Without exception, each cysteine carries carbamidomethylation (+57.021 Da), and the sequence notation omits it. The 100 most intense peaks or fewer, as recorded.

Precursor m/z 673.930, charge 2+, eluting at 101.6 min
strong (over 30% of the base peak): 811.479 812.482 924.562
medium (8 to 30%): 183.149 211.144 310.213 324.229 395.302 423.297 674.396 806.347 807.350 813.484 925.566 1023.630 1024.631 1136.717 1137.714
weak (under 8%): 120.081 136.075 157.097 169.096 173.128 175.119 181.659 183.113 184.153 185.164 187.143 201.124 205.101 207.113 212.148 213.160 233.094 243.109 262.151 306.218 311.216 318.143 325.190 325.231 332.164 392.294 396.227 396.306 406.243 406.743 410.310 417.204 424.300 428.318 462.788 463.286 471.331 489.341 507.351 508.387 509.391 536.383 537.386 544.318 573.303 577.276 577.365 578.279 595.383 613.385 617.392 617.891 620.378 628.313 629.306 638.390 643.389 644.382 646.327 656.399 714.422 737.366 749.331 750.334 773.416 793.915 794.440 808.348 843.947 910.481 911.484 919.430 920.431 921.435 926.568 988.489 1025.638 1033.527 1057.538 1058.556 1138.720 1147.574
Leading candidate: LPLVLPAVQIAGR
Match confidence: 0.99
Modified residues: none
Calculated monoisotopic mass: 1345.8446 Da
Explained intensity: 74%
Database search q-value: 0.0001
Protein match: Uncharacterized protein Rv2715 (Rv2715, P9WNH3)
Species: Mycobacterium tuberculosis
Precursor neutral mass: 1345.845 Da
Order taken from the database: Q9-G12
Annotation:
ion	m/z
int PA	169.10
y1	175.12
a2	183.15
a2+i	184.15
int LV-CO	185.16
b2	211.14
b2+i	212.15
int LV	213.16
b3-H2O	306.22
int PLV	310.21
int PLV+i	311.22
b3	324.23
b3+i	325.23
a4	395.30
int PAVQ	396.23
a4+i	396.31
y8(2+)	406.24
y8(2+)+i	406.74
b4	423.30
b4+i	424.30
y9(2+)	462.79
a5	508.39
a5+i	509.39
b5	536.38
b5+i	537.39
y5	544.32
y12(2+)	617.39
y12(2+)+i	617.89
y6	643.39
y7	714.42
y8	811.48
y8+i	812.48
y8+2i	813.48
y9	924.56
y9+i	925.57
y9+2i	926.57
y10	1023.63
y10+i	1024.63
y10+2i	1025.64
y11	1136.72
y11+i	1137.71
y11+2i	1138.72
Further peaks fit a co-eluting peptide: TMVATAAVQNLLGGDEAMAR (3+, m/z 673.67): b2 233.09, b3 332.16, y5 577.28, b7 646.33, y7 749.33, y8 806.35, y9 919.43

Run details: Origin (species): Mycobacterium tuberculosis H37Rv. The protease here was trypsin. Measurements were performed with Orbitrap Eclipse as the instrument.